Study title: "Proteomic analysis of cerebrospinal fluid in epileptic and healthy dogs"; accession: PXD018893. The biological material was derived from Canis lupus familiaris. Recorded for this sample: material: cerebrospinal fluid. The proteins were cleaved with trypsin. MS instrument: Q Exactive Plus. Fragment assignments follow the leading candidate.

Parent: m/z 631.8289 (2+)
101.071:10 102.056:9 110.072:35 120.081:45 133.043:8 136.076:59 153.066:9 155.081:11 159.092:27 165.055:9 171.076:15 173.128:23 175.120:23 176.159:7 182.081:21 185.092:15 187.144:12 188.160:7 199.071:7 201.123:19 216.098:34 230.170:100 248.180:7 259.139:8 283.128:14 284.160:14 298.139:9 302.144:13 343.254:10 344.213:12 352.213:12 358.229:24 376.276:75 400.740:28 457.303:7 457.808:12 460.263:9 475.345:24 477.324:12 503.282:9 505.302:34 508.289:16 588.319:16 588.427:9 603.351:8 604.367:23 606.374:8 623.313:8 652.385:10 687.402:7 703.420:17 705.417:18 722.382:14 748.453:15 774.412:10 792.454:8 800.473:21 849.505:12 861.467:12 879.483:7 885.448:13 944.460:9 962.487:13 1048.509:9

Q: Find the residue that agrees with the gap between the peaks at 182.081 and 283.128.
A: The residue matching the gap of 101.047 is threonine (T), residue mass 101.048.

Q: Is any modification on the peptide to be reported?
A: Yes, specifically a TMT 6/10/11-plex tag on the N-terminus.

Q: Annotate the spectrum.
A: 101.07 imm Q, 120.08 imm F, 136.08 imm Y, 182.08 y1, 230.17 tag ion, 283.13 y2, 358.23 b1, 505.30 b2, 604.37 b3, 623.31 precursor-NH3²⁺, 687.40 b4-H2O, 705.42 b4, 792.45 b5, 861.47 b6-H2O, 879.48 b6

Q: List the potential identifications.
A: [+229.1629]-QFVTSSTTY - 99%

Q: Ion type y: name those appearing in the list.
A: y1 and y2.

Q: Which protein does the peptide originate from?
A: Fibrinogen A-alpha-chain (Q28243), residues 426 to 434 (shared; other genes: 1).

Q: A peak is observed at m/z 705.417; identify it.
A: That peak, m/z 705.417, is b4: the first 4 residues (QFVT), charge 1+.

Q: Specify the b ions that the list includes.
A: b1, b2, b3, b4, b5 and b6.